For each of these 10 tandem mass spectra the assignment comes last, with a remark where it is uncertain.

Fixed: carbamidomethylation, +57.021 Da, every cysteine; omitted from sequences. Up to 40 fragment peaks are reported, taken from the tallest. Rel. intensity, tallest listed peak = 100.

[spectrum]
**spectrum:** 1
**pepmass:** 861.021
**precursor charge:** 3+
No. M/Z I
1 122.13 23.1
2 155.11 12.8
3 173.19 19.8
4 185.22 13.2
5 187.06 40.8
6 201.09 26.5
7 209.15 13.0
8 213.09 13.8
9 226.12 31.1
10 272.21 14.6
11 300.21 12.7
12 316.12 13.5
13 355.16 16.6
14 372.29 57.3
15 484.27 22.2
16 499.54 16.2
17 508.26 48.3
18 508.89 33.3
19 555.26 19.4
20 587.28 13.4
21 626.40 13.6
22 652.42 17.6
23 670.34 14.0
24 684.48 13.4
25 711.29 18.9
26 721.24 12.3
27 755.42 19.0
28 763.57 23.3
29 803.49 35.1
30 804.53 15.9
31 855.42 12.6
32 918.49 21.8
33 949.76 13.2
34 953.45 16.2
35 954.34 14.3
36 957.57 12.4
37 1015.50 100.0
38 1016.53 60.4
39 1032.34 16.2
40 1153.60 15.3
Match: not identified

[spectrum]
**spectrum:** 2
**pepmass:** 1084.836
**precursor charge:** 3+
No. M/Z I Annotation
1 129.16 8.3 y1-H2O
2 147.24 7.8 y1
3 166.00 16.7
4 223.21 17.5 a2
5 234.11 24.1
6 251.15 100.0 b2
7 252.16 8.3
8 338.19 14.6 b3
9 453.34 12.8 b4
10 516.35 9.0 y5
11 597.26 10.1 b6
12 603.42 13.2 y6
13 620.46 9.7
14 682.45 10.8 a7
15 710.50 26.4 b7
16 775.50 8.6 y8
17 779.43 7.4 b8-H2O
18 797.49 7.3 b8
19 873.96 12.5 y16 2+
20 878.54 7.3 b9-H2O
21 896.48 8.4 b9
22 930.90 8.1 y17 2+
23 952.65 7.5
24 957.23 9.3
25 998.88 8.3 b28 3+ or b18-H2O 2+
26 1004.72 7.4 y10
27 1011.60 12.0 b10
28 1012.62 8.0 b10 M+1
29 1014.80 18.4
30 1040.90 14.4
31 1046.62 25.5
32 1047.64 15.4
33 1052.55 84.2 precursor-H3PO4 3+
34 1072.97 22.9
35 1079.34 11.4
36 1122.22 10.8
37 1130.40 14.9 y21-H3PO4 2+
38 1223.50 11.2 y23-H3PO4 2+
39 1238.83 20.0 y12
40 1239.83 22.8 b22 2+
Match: LHSDSGISVDS[Phospho]QSLHDQQPHTQTASGQALK
Confidence: likely, 65%
Next best: LHSDSGISVDSQS[Phospho]LHDQQPHTQTASGQALK - long shot, 30%

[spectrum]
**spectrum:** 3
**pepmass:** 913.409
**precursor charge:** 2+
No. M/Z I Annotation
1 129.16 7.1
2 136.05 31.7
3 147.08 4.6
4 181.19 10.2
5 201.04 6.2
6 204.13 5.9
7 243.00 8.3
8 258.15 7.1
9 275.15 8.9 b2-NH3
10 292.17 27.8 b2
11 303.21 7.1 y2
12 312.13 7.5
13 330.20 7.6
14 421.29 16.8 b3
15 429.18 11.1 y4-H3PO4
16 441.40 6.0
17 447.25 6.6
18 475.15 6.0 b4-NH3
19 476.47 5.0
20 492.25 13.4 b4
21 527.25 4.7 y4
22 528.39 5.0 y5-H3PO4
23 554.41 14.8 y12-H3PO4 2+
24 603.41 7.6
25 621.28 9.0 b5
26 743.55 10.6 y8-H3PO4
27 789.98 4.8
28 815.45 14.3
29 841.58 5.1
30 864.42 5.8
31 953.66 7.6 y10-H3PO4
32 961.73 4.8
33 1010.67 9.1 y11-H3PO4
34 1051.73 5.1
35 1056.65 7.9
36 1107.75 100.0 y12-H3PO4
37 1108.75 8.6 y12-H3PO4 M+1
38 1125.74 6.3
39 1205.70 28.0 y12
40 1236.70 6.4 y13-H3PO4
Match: YQEAEPGPLGSAVGS[Phospho]QR
Confidence: very likely, 95%
Next best: YQEAEPGPLGS[Phospho]AVGSQR - long shot, 5%
Theoretical neutral mass: 1824.8044 Da
Share of listed intensity explained: 63%

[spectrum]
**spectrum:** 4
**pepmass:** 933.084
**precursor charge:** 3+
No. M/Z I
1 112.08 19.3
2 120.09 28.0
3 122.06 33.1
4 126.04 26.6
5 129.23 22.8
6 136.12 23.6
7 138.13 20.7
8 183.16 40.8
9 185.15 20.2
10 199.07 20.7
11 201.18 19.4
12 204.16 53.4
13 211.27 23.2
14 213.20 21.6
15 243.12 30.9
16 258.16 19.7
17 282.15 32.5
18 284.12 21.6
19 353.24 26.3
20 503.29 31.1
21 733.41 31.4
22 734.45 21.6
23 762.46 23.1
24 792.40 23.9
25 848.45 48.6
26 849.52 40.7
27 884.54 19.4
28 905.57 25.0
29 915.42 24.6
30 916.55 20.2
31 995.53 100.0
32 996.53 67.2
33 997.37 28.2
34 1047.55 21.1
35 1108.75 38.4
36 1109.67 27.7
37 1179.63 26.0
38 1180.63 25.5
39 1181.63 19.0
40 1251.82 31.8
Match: none found

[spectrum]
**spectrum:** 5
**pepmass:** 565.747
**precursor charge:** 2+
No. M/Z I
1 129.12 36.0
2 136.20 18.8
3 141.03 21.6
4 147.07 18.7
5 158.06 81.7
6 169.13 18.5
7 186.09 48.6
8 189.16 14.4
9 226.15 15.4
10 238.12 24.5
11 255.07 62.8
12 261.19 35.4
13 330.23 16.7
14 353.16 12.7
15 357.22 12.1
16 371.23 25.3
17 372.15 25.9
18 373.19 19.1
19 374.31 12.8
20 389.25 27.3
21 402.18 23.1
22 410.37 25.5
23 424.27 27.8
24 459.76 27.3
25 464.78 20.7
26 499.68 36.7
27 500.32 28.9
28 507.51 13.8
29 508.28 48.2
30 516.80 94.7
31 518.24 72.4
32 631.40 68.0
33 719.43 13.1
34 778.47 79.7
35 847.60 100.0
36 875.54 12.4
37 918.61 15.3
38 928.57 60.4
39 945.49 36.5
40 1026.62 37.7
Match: no confident match

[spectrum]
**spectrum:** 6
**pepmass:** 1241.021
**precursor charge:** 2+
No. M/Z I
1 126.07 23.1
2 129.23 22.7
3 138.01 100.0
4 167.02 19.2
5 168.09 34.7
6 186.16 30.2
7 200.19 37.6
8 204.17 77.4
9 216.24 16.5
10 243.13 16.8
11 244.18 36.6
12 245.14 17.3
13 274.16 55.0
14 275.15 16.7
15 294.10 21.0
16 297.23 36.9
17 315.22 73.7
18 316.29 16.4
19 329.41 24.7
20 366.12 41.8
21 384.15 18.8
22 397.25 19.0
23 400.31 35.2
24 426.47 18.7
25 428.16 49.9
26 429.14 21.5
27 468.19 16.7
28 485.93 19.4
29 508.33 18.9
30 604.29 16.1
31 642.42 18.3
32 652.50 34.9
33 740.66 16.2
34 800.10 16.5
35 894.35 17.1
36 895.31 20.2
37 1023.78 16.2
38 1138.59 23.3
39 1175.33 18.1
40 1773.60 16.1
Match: no reliable match

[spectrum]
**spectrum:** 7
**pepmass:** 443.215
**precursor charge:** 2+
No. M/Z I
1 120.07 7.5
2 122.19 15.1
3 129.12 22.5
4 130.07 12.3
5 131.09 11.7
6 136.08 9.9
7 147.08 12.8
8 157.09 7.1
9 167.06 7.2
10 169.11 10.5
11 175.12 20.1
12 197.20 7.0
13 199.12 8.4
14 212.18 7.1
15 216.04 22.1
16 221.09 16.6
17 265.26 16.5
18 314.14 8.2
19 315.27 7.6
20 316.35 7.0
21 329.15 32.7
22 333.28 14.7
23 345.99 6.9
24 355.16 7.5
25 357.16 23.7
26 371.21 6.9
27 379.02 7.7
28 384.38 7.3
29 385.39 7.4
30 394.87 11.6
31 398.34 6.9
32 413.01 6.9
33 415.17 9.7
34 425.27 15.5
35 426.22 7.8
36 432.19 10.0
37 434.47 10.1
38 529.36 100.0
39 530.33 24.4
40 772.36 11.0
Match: no peptide assigned

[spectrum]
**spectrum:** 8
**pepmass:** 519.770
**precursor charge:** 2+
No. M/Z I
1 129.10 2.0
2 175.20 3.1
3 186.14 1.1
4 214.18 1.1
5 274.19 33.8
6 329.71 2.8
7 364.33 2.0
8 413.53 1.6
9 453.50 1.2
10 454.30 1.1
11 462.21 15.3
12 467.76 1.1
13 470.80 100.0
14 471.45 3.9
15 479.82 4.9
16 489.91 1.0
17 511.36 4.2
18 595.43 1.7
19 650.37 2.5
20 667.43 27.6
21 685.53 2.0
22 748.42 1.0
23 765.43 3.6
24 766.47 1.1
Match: no reliable match

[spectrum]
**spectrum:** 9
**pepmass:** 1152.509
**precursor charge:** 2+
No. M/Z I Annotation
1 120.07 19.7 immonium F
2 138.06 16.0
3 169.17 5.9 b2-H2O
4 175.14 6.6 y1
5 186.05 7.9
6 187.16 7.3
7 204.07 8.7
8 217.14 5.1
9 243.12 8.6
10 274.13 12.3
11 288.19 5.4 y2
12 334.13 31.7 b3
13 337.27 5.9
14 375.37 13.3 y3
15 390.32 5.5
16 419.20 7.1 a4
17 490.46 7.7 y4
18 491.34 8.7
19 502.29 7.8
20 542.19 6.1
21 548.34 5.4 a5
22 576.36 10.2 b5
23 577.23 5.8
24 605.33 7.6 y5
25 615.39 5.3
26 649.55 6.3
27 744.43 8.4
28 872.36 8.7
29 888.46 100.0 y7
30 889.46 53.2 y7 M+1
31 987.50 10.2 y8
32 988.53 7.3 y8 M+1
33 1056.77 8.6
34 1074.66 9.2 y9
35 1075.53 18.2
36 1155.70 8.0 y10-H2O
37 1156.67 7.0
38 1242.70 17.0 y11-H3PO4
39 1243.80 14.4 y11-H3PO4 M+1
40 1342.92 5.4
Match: GEFLESDSVS[Phospho]VSVPWDDSLR
Confidence: toss-up, 40%
Next best: GEFLESDSVSVS[Phospho]VPWDDSLR - long shot, 35%; GEFLESDS[Phospho]VSVSVPWDDSLR - long shot, 10%; GEFLES[Phospho]DSVSVSVPWDDSLR - long shot, 10%

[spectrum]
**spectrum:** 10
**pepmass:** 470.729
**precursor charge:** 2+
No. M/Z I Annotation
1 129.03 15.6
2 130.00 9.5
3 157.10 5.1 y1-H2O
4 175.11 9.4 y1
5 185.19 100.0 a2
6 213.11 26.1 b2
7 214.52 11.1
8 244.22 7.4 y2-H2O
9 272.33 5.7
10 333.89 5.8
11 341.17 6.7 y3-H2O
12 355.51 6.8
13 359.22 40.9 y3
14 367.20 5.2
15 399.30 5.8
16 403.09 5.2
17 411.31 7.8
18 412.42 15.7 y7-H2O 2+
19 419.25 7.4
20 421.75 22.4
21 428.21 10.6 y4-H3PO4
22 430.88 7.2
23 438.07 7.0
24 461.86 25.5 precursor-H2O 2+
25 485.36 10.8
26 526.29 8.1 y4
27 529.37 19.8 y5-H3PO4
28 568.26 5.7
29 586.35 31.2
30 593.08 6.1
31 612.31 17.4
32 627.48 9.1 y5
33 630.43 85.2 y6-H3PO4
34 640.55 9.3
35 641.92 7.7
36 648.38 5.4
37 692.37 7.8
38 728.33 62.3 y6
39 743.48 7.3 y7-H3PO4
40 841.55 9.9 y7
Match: VLTTS[Phospho]PSR
Confidence: very likely, 95%
Theoretical neutral mass: 939.4427 Da
Share of listed intensity explained: 67%

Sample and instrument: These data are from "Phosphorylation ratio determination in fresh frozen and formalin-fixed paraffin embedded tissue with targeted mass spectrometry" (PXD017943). This one is from Homo sapiens. Mass spectrometer: Orbitrap Fusion Lumos. Fragments were measured at unit resolution, so match them within 0.5 m/z.